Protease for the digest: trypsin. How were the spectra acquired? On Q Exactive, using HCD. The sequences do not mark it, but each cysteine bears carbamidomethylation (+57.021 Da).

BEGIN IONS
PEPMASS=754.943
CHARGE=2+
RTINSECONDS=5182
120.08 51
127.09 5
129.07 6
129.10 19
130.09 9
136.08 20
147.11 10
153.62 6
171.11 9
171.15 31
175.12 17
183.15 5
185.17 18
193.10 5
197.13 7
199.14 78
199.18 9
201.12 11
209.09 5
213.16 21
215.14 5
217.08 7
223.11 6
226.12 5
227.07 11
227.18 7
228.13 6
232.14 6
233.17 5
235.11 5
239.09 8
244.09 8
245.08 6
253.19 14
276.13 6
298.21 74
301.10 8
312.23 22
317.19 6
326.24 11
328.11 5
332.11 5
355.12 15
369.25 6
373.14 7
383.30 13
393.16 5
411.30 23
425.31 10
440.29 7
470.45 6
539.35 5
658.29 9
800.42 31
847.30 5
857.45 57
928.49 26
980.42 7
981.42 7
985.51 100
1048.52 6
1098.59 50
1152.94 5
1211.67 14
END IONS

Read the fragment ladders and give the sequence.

The precursor, m/z 754.943 with charge state 2+, has neutral mass 1507.871 Da.

y ladder as read from the C-terminus, with water plus a proton (19.018) as the base:
y1 175.12: +156.10 = R
y3 317.19: +142.07 = a mass that would fit A + A
y 800.42: +483.23 = an open gap
y 857.45: +57.03 = G
y 928.49: +71.04 = A
y 985.51: +57.02 = G
y 1098.59: +113.08 = L/I
y 1211.67: +113.08 = L/I
From the final y ion to the full peptide (MH+): 297.21 = an open gap

For the b series, read from the N-terminus and start from a proton (1.007):
b2 199.14: +198.13 = a mass that would fit V + V
b3 298.21: +99.07 = V
b4 411.30: +113.09 = L/I

Combined: [198.13 Da]VLLGAG[483.23 Da][142.07 Da]R. These steps give only the mass of each gap. L is written for L/I.

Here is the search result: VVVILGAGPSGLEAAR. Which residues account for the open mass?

198.13 Da is VV, whose residues add up to 198.137.
483.23 Da is PSGLE, whose residues add up to 483.233.
142.07 Da is AA, whose residues add up to 142.074.
Total: 1507.872 Da calculated, 1507.871 Da from the precursor.

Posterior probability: 0.99
Peak annotations:
175.12 y(1)
317.19 y(3)
800.42 y(8)
857.45 y(9)
928.49 y(10)
985.51 y(11)
1098.59 y(12)
1211.67 y(13)
199.14 b(2)
298.21 b(3)
411.30 b(4)
171.15 a(2)
383.30 a(4)
129.07 internal GA
171.11 internal LG
185.17 internal VI-CO
199.18 internal IL-CO
213.16 internal VI
226.12 internal AGP
227.18 internal IL
312.23 internal VVI
326.24 internal VIL
425.31 internal VVIL